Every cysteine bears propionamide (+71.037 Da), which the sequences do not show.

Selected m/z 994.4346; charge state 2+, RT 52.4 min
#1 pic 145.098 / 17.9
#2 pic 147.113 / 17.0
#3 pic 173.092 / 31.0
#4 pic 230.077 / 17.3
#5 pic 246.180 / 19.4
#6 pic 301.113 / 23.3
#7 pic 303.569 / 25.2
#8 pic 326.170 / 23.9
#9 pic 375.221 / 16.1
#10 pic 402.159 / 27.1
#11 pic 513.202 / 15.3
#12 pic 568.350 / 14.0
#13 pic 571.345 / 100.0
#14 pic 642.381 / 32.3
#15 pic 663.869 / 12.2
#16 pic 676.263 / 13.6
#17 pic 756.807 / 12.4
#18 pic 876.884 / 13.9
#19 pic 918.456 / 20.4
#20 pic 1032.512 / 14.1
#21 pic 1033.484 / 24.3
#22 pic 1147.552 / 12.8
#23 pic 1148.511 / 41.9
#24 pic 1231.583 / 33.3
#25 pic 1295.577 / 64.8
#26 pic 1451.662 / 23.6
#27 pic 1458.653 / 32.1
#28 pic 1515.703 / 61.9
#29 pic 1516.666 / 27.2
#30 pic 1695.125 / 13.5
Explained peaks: y(1) +K (147.113), y(2) +V (246.180), y(3) +E (375.221), y(5) +PV (571.345), y(6) +A (642.381), y(8) +EM[Oxidation] (918.456), y(9) +N[Deamidated] (1033.484), y(10) +D (1148.511), y(11) +F (1295.577), y(12) +Y (1458.653), b(2) +TA (173.092), b(4) +ND (402.159), y(11)-CH4SO (1231.583), y(13)-CH4SO (1451.662), b(7)-NH3 (676.263), a(2) (145.098), ND internal (230.077), AND internal (301.113), PVE internal (326.170)
Proposed peptide: TANDAGYFDN[Deamidated]EM[Oxidation]APVEVK, probability 98%
Theoretical neutral mass: 1986.8517 Da; Precursor error: +1.5 ppm; Matched intensity: 72%; Bonds covered: 12 of 17; Source protein: 3-ketoacyl-CoA thiolase, mitochondrial (ACAA2, Q3T0R7); Protein positions: 192-209; Protein's organism: Bos taurus; Observed mass: 1986.855 Da

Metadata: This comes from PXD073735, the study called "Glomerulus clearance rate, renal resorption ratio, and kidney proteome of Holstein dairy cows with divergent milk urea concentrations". The sample was prepared from Bos taurus. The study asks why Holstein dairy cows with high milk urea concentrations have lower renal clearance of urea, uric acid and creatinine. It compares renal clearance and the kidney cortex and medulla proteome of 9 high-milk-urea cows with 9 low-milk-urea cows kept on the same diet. The sample: strain: German Holstein; material: kidney cortex and medulla; medium: total mixed ration, 15% crude protein. Proteolytic enzyme: trypsin. Data were collected on Q Exactive HF.